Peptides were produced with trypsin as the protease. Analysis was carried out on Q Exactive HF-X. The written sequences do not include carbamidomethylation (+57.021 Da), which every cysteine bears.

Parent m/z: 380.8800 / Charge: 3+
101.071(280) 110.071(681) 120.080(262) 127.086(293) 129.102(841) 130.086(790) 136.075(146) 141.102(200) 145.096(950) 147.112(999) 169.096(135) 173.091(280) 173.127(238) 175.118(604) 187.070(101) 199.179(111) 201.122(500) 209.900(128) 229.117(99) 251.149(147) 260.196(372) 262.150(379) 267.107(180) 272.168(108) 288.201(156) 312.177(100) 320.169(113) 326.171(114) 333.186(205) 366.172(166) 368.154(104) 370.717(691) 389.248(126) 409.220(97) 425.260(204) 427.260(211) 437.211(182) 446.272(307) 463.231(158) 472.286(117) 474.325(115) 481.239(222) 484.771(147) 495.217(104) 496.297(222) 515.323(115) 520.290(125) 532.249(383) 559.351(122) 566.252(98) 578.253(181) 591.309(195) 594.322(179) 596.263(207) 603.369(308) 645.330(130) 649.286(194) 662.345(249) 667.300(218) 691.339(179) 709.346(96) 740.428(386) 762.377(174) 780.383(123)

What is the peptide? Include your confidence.
- TADIHETIIK | 99%

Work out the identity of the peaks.
| m/z | ion |
|---|---|
| 147.11 | y1 |
| 260.20 | y2 |
| 474.33 | y4 |
| 603.37 | y5 |
| 740.43 | y6 |
| 370.72 | y6^2 |
| 427.26 | y7^2 |
| 484.77 | y8^2 |
| 520.29 | y9^2 |
| 173.09 | b2 |
| 667.30 | b6 |
| 129.10 | y1-H2O |
| 130.09 | y1-NH3 |
| 649.29 | b6-H2O |
| 145.10 | a2 |
| 368.15 | internal HET |
| 437.21 | internal ADIH |
| 481.24 | internal IHET |
| 495.22 | internal DIHE |
| 110.07 | immonium H |

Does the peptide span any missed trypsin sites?
Count: 0.

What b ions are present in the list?
b2 and b6.

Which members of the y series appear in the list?
y1, y2, y4, y5, y6, y7, y8 and y9.